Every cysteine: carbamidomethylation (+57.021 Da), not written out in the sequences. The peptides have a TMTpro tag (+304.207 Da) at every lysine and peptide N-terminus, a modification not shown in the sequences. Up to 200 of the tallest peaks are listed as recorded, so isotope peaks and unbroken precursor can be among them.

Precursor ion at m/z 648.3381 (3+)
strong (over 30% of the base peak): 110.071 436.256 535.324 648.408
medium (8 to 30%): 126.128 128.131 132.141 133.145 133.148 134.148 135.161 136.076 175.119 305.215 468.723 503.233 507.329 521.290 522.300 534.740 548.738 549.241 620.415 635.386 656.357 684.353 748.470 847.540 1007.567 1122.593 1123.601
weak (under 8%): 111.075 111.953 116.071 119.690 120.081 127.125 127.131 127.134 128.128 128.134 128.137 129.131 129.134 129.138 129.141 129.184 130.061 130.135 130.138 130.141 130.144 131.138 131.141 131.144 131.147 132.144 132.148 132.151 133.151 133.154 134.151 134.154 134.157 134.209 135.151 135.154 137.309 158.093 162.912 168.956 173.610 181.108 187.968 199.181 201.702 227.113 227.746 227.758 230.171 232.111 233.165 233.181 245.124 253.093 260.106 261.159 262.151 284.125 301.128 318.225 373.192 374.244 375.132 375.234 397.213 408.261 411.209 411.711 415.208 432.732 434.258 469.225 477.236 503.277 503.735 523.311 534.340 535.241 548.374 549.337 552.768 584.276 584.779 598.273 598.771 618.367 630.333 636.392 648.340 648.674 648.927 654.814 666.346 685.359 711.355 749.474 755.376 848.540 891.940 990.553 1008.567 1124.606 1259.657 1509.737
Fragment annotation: y1 = 175.119, y2 = 262.151, y3 = 375.234, y4 = 522.300, y5 = 635.386, y6 = 748.470, y7 = 847.540, y8 = 1007.567, y9 = 1122.593, y10 = 1259.657, y10++ = 630.333, y12 = 1509.737, y12++ = 755.376, b1 = 434.258, b2 = 521.290, b3 = 684.353, b4++ = 411.209, b5++ = 468.723, b6++ = 548.738, b7++ = 598.273, b8++ = 654.814, b9++ = 711.355, y1-NH3 = 158.093, y2-NH3 = 245.124, y5-NH3 = 618.367, y8-NH3 = 990.553, b2-H2O = 503.277, b3-H2O = 666.346, a3 = 656.357, p+++ = 648.340, CV-CO internal = 232.111, LF-CO internal = 233.165, HD internal = 253.093, CV internal = 260.106, LF internal = 261.159, YH internal = 301.128, CVL internal = 373.192, LLF internal = 374.244, DCV internal = 375.132, immonium H = 110.071, immonium F = 120.081, immonium Y = 136.076, cleaved tag = 305.215, tag reporter = 126.128, tag reporter = 127.125, tag reporter = 127.131, tag reporter = 127.134, tag reporter = 128.128, tag reporter = 128.131, tag reporter = 128.134, tag reporter = 128.137, tag reporter = 129.131, tag reporter = 129.134, tag reporter = 129.138, tag reporter = 129.141, tag reporter = 130.135, tag reporter = 130.138, tag reporter = 130.141, tag reporter = 130.144, tag reporter = 131.138, tag reporter = 131.141, tag reporter = 131.144, tag reporter = 131.147, tag reporter = 132.141, tag reporter = 132.144, tag reporter = 132.148, tag reporter = 132.151, tag reporter = 133.145, tag reporter = 133.148, tag reporter = 133.151, tag reporter = 133.154, tag reporter = 134.148, tag reporter = 134.151, tag reporter = 134.154, tag reporter = 134.157, tag reporter = 135.151, tag reporter = 135.154, tag reporter = 135.161, immonium H isotope = 111.075, b4++ isotope = 411.711, b5++ isotope = 469.225, b6++ isotope = 549.241, b7++ isotope = 598.771, y5 isotope = 636.392, p+++ isotope = 648.674, b3 isotope = 685.359, y6 isotope = 749.474, y7 isotope = 848.540, y8 isotope = 1008.567, y9 isotope = 1123.601, y9 2nd isotope = 1124.606
Call: ESYHDCVLLFLSR, 0.99
Chemical formula: C81[13C]7H136N20[15N]2O25S
Precursor mass error: -1.0 ppm
Cleavages seen: 12 of 12
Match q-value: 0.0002
Organism: Homo sapiens
Measured neutral mass: 1941.992 Da
Order not shown by the fragments: none

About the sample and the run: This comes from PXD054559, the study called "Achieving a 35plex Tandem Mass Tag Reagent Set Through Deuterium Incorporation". This sample is of Homo sapiens origin. Recorded for this sample: material: cells. Protease used: trypsin. Fragmentation type: HCD.